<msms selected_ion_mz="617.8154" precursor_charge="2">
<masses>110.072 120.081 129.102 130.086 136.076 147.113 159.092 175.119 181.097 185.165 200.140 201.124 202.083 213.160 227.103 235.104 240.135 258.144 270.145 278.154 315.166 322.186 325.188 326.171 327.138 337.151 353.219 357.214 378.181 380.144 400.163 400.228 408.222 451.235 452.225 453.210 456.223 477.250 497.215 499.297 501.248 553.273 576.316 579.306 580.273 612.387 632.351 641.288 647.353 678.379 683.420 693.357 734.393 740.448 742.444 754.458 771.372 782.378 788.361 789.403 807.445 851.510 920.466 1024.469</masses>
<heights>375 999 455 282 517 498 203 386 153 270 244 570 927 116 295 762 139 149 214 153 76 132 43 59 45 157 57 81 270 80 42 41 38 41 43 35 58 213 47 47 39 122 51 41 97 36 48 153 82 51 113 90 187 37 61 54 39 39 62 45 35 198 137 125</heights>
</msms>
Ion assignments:
147.113,y1
378.181,y3
477.250,y4
576.316,y5
647.353,y6
734.393,y7
920.466,y8
202.083,b2
315.166,b3
501.248,b4
129.102,y1-H2O
130.086,y1-NH3
200.140,y2-H2O
201.124,y2-NH3
452.225,y8-NH3++
240.135,int(SAV-H2O)
258.144,int(SAV)
357.214,int(SAVV)
159.092,imm(W)
Interpretation: SNIWSAVVC[Carbamidomethyl]AK (prob. 99%)
PTMs: carbamidomethylation on C9; Molecular formula: C54H87N15O16S; Precursor mass error: -1.1 ppm; Matched intensity: 41%; Cleavages seen: 8 of 10; Neutral mass: 1233.616 Da; Residues whose order the peaks leave open: S1-N2, C9-A10

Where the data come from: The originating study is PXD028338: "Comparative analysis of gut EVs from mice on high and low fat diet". Organism(s): Mus musculus. The digesting enzyme was trypsin. Instrument for these spectra: Q Exactive HF.